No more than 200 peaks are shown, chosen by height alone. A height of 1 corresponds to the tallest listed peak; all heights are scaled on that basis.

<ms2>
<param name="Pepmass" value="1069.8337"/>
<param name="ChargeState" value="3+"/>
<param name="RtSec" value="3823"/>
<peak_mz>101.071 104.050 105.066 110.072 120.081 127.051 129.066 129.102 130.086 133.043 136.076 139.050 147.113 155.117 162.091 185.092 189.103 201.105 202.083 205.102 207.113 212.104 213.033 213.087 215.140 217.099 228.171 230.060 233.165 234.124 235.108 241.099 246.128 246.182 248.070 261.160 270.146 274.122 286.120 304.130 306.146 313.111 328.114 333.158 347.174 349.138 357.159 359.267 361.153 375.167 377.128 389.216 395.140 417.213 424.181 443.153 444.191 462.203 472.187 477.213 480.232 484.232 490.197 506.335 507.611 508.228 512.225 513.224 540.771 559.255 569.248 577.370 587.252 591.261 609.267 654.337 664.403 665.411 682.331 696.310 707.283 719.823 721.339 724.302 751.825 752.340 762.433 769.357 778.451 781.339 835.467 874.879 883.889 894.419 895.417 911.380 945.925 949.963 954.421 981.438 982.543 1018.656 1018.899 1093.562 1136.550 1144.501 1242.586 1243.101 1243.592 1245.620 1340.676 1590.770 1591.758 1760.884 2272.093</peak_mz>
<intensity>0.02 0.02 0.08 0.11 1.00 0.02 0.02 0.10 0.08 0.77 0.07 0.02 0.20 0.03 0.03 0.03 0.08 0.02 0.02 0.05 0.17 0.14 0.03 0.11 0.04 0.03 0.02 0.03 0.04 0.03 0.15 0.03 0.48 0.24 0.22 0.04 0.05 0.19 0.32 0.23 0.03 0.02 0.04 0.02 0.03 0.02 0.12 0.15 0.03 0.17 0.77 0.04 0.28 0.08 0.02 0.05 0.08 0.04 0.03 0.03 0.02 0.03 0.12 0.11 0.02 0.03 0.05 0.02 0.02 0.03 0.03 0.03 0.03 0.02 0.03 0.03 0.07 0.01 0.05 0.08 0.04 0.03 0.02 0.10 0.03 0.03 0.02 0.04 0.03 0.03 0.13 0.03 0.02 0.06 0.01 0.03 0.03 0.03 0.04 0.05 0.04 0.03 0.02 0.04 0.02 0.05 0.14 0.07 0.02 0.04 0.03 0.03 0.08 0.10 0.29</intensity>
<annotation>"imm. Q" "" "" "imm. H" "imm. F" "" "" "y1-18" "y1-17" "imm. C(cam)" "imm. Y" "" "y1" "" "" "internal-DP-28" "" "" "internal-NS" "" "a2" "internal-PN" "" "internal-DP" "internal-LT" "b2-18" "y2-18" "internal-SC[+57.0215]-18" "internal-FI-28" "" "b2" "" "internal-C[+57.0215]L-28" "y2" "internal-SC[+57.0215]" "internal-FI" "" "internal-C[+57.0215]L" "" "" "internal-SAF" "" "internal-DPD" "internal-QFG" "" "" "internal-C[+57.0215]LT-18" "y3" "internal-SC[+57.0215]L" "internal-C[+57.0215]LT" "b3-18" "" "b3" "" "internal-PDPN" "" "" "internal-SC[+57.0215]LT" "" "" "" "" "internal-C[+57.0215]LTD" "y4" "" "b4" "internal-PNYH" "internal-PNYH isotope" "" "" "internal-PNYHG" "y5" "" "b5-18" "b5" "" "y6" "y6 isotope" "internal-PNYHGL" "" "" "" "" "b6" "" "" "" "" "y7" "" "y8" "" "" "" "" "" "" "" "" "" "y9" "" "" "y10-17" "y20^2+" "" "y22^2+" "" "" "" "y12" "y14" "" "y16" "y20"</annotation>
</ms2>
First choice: FSC[+57.0215]LTDPDPNYHGLSYTEQFGNSAFIVK (firm)
Precursor error: +4.3 ppm
Bonds covered: 18 of 27
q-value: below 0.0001
Precursor neutral mass: 3206.479 Da
Order not fixed by the main ion series: F1-S2, P7-D8, P9-H12, G13-L14, S15-Y16, T17-Q19

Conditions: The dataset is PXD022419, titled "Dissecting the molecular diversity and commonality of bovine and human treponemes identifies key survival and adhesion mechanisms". Conditions of this sample: material: cell pellet. Protease used: trypsin. MS/MS acquired on Q Exactive.